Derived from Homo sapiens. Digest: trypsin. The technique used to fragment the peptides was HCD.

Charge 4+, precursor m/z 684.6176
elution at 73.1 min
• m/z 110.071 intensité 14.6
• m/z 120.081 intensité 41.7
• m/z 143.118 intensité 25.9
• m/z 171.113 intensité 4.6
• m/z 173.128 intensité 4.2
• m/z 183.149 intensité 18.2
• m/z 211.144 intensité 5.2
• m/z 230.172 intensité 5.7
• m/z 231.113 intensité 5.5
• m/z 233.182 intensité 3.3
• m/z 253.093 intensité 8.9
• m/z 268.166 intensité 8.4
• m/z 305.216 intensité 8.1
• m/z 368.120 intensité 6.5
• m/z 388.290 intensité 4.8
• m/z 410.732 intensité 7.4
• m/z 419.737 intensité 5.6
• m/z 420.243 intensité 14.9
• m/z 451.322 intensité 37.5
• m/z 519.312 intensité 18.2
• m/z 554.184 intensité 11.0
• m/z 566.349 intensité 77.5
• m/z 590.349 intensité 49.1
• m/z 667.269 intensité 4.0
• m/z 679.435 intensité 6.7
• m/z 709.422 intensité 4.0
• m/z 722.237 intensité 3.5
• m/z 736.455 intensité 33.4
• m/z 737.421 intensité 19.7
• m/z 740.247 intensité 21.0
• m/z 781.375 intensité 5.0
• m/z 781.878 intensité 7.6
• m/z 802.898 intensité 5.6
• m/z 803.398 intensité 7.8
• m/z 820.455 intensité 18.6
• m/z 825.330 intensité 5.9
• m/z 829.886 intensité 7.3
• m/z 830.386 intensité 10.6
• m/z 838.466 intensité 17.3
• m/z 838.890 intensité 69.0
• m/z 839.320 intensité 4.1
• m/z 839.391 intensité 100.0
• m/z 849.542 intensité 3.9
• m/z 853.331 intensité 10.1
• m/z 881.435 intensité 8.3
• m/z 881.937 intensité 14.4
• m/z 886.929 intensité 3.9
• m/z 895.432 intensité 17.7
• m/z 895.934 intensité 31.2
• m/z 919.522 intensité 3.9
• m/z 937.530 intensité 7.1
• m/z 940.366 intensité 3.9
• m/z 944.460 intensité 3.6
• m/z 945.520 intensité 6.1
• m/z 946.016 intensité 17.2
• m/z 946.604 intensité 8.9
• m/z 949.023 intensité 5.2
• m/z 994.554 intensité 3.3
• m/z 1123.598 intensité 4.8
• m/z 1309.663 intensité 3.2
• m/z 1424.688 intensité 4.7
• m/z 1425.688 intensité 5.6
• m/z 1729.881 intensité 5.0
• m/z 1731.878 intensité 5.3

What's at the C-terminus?
K (lysine).

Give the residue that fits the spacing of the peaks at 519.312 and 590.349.
The peaks are 71.037 apart, matching alanine (A) with residue mass 71.037.

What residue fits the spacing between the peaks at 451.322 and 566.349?
Gap of 115.027 observed, consistent with residue mass 115.027 for aspartate (D).

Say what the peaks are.
839.391 b13^2 13C, 566.349 y2, 838.890 b13^2, 590.349 b3, 120.081 Imm-F, 451.322 y1, 736.455 y4, 895.934 b14^2 13C, 143.118 int VA-CO, 737.421 b4, 820.455 b5-H2O, 519.312 b2, 183.149 int IP-CO, 895.432 b14^2, 838.466 b5, 420.243 b1, 110.071 Imm-H, 830.386 b13-H2O^2 13C, 253.093 int DH, 268.166 int PIG, 305.216 intact tag, 781.878 b12^2 13C, 829.886 b13-H2O^2, 937.530 b6, 679.435 y3, 368.120 int DHD, 1425.688 b11 13C, 211.144 int IP, 781.375 b12^2, 1123.598 b8, 1424.688 b11, 171.113 int VA, 709.422 a4, 849.542 y5, 919.522 b6-H2O, 994.554 b7, 1309.663 b10

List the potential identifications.
(tmtpro)-DVAFTVGEGEDHDIPIGIDK(tmtpro) (0.99)

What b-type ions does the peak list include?
b1, b2, b3, b4, b5, b6, b7, b8, b10, b11, b12, b13 and b14.

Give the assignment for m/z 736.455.
m/z 736.455 is labelled y4, which refers to the last 4 residues (GIDK), charge 1+.